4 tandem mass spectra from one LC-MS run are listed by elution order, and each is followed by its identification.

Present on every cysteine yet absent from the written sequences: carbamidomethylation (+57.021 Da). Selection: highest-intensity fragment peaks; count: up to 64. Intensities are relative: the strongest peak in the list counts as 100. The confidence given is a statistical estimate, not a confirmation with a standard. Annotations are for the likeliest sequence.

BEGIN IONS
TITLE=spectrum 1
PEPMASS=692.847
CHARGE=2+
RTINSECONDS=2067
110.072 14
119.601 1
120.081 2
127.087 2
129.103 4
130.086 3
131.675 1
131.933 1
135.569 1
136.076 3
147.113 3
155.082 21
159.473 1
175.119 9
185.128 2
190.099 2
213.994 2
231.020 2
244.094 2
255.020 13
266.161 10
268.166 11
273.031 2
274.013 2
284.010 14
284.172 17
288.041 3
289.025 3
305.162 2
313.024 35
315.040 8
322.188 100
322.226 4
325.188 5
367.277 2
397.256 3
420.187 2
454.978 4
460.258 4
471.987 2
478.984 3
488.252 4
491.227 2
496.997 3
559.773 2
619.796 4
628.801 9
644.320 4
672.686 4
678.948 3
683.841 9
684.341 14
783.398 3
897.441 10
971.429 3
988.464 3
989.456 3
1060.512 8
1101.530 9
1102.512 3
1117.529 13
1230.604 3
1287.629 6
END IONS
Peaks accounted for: 110.072 -> imm H, 127.087 -> a2, 129.103 -> y1-H2O, 130.086 -> y1-NH3, 136.076 -> imm Y, 147.113 -> y1, 155.082 -> b2, 266.161 -> y2-H2O, 268.166 -> b3, 284.172 -> y2, 325.188 -> b4, 397.256 -> y3, 460.258 -> a5, 488.252 -> b5, 619.796 -> b11++, 644.320 -> y11++, 683.841 -> prec-H2O++, 684.341 -> prec-NH3++, 783.398 -> y6, 897.441 -> y7, 1060.512 -> y8, 1101.530 -> b10, 1117.529 -> y9, 1230.604 -> y10, 1287.629 -> y11
Best match: PGLGYNEEQIHK
Conf.: high
Alternative assignments: none in contention
From protein: Inhibitor of nuclear factor kappa-B kinase subunit epsilon (IKBKE, Q14164); Species: Homo sapiens; Order not shown by the fragments: E7-Q9

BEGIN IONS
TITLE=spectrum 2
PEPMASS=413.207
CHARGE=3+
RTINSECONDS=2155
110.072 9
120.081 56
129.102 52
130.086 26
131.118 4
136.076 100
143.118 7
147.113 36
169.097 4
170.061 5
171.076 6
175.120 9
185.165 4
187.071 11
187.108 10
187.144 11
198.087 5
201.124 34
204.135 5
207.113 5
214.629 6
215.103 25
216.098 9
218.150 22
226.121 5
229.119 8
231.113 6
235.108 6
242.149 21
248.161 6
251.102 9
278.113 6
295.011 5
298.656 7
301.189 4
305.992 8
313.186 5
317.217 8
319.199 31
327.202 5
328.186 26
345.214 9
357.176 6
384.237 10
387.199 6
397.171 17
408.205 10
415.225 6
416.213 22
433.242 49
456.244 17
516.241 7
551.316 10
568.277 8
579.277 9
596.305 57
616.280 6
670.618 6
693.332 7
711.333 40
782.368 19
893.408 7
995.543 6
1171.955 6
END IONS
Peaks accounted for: 129.102 -> y1-H2O, 130.086 -> y1-NH3, 136.076 -> imm Y, 147.113 -> y1, 187.071 -> int AD, 187.108 -> a2, 198.087 -> int NT-H2O, 201.124 -> y2-NH3, 215.103 -> b2, 216.098 -> int NT, 218.150 -> y2, 229.119 -> int DL, 242.149 -> int LQ, 278.113 -> int YN, 298.656 -> y5++, 301.189 -> y3-H2O, 313.186 -> int LQA, 319.199 -> y3, 328.186 -> b3, 357.176 -> int DLQ, 416.213 -> y4-NH3, 433.242 -> y4, 456.244 -> b4, 579.277 -> y5-NH3, 596.305 -> y5, 711.333 -> y6, 782.368 -> y7, 893.408 -> y8-NH3
Best match: VDLQADYNTAK
Conf.: high
Alternative assignments: none in contention
From protein: Inhibitor of nuclear factor kappa-B kinase subunit epsilon (IKBKE, Q14164); Species: Homo sapiens; Order not shown by the fragments: V1-D2

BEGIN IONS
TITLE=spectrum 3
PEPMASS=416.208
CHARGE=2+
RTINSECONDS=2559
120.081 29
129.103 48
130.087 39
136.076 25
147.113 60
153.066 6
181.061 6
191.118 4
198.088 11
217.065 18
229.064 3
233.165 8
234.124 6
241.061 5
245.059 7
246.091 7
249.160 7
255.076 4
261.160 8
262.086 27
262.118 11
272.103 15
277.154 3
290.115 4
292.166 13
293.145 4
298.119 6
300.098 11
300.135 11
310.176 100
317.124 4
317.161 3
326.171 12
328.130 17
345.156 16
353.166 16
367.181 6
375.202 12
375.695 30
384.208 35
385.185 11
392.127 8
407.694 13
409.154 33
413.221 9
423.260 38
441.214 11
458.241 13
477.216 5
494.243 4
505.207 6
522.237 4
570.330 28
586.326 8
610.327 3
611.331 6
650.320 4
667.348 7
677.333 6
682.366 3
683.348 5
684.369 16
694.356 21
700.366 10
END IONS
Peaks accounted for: 120.081 -> imm F, 129.103 -> y1-H2O, 130.087 -> y1-NH3, 136.076 -> imm Y, 147.113 -> y1, 198.088 -> b2-CH4SO, 233.165 -> int FI-CO, 234.124 -> int NF-CO, 245.059 -> b2-NH3, 261.160 -> int FI, 262.086 -> b2, 262.118 -> int NF, 277.154 -> y4-NH3++, 292.166 -> y2-H2O, 310.176 -> y2, 345.156 -> b3-CH4SO, 375.202 -> int NFI, 384.208 -> prec-CH4SO++, 392.127 -> b3-NH3, 407.694 -> prec-NH3++, 409.154 -> b3, 423.260 -> y3, 458.241 -> b4-CH4SO, 494.243 -> a4, 505.207 -> b4-NH3, 522.237 -> b4, 570.330 -> y4, 667.348 -> y5-NH3, 684.369 -> y5
Best match: M[Oxidation]NFIYK
Conf.: high
Alternative assignments: none in contention
From protein: Inhibitor of nuclear factor kappa-B kinase subunit epsilon (IKBKE, Q14164); Species: Homo sapiens; Order not shown by the fragments: none

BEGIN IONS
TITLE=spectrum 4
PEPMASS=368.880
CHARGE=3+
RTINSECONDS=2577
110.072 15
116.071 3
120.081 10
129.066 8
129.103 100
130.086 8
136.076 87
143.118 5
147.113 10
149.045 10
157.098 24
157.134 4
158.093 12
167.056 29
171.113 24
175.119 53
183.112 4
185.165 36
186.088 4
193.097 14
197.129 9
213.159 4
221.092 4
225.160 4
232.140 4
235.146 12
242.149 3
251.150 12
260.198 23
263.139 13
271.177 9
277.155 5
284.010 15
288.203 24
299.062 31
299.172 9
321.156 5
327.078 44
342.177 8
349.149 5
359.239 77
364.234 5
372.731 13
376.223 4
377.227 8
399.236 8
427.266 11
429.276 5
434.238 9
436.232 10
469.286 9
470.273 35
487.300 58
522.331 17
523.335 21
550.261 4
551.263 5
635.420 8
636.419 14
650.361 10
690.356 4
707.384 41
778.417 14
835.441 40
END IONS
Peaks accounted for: 129.066 -> int GA, 129.103 -> a2, 136.076 -> imm Y, 143.118 -> int LG-CO, 157.098 -> b2, 158.093 -> y1-NH3, 171.113 -> int LG, 175.119 -> y1, 185.165 -> int VL-CO, 186.088 -> int GAG, 193.097 -> int GY-CO, 213.159 -> int VL, 221.092 -> int GY, 242.149 -> int LGA, 271.177 -> y2-NH3, 288.203 -> y2, 299.172 -> int LGAG, 349.149 -> int GYQ, 359.239 -> y3, 469.286 -> y4-H2O, 470.273 -> y4-NH3, 487.300 -> y4, 650.361 -> y5, 690.356 -> y6-NH3, 707.384 -> y6, 778.417 -> y7, 835.441 -> y8
Best match: GVLGAGYQALR
Conf.: high
Alternative assignments: none in contention
From protein: Inhibitor of nuclear factor kappa-B kinase subunit epsilon (IKBKE, Q14164); Species: Homo sapiens; Order not shown by the fragments: G1-V2

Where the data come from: The sample under study is from Homo sapiens. The proteins had been digested by trypsin. Fragmentation was done with HCD.